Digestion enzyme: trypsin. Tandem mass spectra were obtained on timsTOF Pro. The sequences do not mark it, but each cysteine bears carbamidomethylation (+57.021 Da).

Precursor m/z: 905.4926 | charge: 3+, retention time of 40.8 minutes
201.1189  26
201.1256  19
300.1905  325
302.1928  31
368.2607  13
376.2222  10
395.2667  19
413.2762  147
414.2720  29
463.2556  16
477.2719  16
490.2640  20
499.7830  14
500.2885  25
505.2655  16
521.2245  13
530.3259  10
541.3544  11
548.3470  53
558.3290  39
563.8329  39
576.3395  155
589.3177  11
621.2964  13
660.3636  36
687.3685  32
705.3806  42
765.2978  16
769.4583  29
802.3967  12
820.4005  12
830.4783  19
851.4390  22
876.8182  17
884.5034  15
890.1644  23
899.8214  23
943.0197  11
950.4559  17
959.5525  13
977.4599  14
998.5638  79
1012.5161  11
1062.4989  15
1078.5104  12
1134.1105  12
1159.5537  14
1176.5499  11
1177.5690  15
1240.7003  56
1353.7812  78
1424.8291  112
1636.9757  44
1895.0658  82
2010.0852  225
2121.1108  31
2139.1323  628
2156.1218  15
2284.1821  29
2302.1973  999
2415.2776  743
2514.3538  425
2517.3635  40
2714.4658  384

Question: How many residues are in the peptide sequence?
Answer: 26 residues in total.

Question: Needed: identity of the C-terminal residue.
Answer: That is lysine (K).

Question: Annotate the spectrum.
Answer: 201.1256 b2; 300.1905 b3; 376.2222 int(VLY); 395.2667 b4-H2O; 413.2762 b4; 490.2640 y5; 499.7830 y11^2; 505.2655 int(VLYE); 521.2245 int(LYED); 548.3470 a5; 558.3290 b5-H2O; 563.8329 y12^2; 576.3395 b5; 660.3636 y7; 687.3685 b6-H2O; 705.3806 b6; 769.4583 y16^2; 802.3967 b7-H2O; 820.4005 b7; 830.4783 y9; 899.8214 precursor-NH3^3; 998.5638 y11; 1078.5104 b9; 1159.5537 b10-H2O; 1177.5690 b10; 1240.7003 y13; 1353.7812 y14; 1424.8291 y15; 1636.9757 y17; 1895.0658 y19; 2010.0852 y20; 2121.1108 y21-H2O; 2139.1323 y21; 2284.1821 y22-H2O; 2302.1973 y22; 2415.2776 y23; 2514.3538 y24; 2714.4658 precursor

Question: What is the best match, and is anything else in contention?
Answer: SLVLYEDEEVLALNKPAGLAVQGGTK
Chance of being right: 0.99

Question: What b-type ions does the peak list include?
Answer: b2, b3, b4, b5, b6, b7, b9 and b10.

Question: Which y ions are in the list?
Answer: y5, y7, y9, y11, y12, y13, y14, y15, y16, y17, y19, y20, y21, y22, y23 and y24.

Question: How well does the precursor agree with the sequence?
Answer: The calculated m/z comes out at 905.4919, for an error of +0.8 ppm.